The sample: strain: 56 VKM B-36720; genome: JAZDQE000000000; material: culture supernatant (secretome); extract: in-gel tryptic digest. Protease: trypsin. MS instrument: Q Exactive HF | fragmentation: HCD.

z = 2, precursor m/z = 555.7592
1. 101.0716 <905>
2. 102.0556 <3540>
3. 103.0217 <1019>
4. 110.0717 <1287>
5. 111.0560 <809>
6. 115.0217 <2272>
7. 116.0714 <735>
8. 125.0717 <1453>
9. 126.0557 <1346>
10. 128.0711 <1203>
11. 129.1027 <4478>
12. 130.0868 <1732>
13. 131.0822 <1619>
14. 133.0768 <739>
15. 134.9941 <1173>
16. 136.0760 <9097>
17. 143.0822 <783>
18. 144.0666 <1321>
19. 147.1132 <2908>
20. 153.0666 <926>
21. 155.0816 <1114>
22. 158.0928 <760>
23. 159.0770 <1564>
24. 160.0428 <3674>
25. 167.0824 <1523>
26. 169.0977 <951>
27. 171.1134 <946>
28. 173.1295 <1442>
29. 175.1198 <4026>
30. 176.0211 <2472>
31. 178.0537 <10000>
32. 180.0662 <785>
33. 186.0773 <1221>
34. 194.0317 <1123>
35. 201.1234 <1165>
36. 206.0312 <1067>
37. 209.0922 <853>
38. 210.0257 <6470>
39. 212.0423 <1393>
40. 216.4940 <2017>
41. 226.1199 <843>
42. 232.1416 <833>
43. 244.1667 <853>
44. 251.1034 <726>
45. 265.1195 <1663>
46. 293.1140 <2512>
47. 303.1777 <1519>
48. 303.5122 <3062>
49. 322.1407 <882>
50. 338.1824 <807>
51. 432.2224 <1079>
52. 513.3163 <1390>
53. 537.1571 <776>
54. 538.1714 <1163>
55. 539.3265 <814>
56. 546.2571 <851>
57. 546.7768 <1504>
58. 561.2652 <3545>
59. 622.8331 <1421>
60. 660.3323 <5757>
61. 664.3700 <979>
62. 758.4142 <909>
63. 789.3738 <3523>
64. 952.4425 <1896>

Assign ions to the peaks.
y1 175.1198 | y2 232.1416 | y3 303.1777 | y4 432.2224 | y5 561.2652 | y6 660.3323 | y7 789.3738 | y8 952.4425 | b2 159.0770 | b3 322.1407 | y1-NH3 158.0928 | a2 131.0822 | imm E 102.0556 | imm Y 136.0760

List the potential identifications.
  SAYEVEEAGR	near certain, 99%

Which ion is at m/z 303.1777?
The ion at m/z 303.1777 is y3, corresponding to the last 3 residues (AGR), charge 1+.

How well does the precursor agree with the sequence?
Expected m/z 555.7567; deviation +4.4 ppm.